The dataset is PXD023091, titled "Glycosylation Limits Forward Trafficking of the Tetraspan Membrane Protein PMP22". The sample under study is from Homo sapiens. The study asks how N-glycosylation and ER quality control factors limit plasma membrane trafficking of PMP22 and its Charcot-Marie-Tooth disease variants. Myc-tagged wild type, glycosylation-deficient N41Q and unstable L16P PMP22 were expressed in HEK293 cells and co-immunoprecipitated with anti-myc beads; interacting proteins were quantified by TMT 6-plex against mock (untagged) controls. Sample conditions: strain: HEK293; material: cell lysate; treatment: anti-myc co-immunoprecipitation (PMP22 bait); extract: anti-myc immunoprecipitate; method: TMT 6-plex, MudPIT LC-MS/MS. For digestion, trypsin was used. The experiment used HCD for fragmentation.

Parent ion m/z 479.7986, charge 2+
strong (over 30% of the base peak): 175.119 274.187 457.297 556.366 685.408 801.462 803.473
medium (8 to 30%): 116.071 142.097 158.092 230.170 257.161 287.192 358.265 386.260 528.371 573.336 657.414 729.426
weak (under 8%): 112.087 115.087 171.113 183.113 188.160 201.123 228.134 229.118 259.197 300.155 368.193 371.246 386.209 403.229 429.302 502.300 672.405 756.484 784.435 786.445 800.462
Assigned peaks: 112.09 -> immonium R-NH3; 158.09 -> y1-NH3; 171.11 -> internal-VA; 175.12 -> y1; 201.12 -> internal-VE-CO; 229.12 -> internal-VE; 230.17 -> cleaved tag; 257.16 -> y2-NH3; 259.20 -> a1; 274.19 -> y2; 287.19 -> b1; 300.16 -> internal-AVE; 358.27 -> a2; 386.26 -> b2; 403.23 -> y3; 429.30 -> a3; 457.30 -> b3; 502.30 -> y4; 528.37 -> a4; 556.37 -> b4; 573.34 -> y5; 657.41 -> a5; 672.41 -> y6; 685.41 -> b5
Ranked matches:
* [+229.1629]-GVAVEVR	99%
Molecular formula: C39[13C]4H76N11[15N]O12
Theoretical neutral mass: 957.5810 Da
Share of listed intensity explained: 77%
Observed mass: 957.583 Da
Residues the ladder does not order: none